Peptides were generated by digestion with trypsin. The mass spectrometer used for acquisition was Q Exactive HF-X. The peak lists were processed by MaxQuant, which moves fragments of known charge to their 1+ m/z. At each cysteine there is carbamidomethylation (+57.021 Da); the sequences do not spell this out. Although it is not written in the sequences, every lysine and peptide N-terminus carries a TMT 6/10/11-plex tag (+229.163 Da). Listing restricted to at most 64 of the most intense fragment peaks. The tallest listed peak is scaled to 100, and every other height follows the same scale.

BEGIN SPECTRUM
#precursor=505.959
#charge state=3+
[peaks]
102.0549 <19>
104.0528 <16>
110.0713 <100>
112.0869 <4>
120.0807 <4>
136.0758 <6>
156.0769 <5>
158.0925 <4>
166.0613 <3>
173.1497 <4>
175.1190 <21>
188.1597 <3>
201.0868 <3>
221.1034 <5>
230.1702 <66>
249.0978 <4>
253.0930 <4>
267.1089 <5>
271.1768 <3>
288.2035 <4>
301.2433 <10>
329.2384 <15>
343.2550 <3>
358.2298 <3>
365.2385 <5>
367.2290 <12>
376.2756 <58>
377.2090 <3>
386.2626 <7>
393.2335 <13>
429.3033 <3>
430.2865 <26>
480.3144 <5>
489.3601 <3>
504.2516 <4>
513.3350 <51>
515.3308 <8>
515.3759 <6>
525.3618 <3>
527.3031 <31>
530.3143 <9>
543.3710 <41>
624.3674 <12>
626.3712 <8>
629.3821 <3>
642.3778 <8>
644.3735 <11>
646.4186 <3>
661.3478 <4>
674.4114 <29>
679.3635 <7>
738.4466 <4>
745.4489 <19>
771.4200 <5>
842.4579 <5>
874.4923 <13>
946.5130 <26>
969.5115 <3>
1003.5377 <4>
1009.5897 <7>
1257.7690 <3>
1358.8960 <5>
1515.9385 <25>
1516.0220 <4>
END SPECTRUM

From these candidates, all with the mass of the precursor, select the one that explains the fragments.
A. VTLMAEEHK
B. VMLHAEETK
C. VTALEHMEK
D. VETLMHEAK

VTLMAEEHK, candidate A. Matched b and y fragment ions: 12 for A, 2 for B, 3 for C and 2 for D.

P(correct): 99%
Marked peaks:
102.0549,E immonium
104.0528,M immonium
110.0713,H immonium
201.0868,internal-AE
230.1702,cleaved tag
249.0978,internal-EH-H2O
267.1089,internal-EH
301.2433,a1
329.2384,b1
376.2756,y1
377.2090,y4-H2O++
430.2865,b2
513.3350,y2
515.3759,a3
525.3618,b3-H2O
543.3710,b3
624.3674,y3-H2O
642.3778,y3
646.4186,a4
674.4114,b4
745.4489,b5
771.4200,y4
842.4579,y5
874.4923,b6
1003.5377,b7